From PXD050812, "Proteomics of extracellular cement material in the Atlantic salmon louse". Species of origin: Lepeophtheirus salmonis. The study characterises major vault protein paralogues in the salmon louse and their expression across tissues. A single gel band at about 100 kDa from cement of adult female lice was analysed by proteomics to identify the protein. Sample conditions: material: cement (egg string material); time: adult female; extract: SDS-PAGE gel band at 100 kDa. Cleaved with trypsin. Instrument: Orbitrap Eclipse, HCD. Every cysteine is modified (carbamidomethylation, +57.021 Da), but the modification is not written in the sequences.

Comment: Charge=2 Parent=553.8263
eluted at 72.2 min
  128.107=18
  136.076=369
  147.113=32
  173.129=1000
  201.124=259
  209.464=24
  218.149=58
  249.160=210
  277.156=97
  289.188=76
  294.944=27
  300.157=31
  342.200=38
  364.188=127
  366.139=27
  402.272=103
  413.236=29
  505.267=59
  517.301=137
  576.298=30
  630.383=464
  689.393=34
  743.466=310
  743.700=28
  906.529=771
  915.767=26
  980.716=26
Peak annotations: 147.113: y1 +K, 218.149: y2 +A, 289.188: y3 +A, 402.272: y4 +L, 517.301: y5 +D, 630.383: y6 +L, 743.466: y7 +I, 906.529: y8 +Y, 201.124: b2 +SI, 364.188: b3 +Y, 173.129: a2, 249.160: int. IY-CO, 277.156: int. IY, 300.157: int. DLA, 342.200: int. ILD, 505.267: int. YILD, 136.076: imm(Y)
Proposed peptide: SIYILDLAAK (99%)
Modified residues: none; Chemical formula: C52H87N11O15; Calculated mass: 1105.6383 Da; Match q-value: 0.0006; Precursor neutral mass: 1105.638 Da; Order not shown by the fragments: S1-I2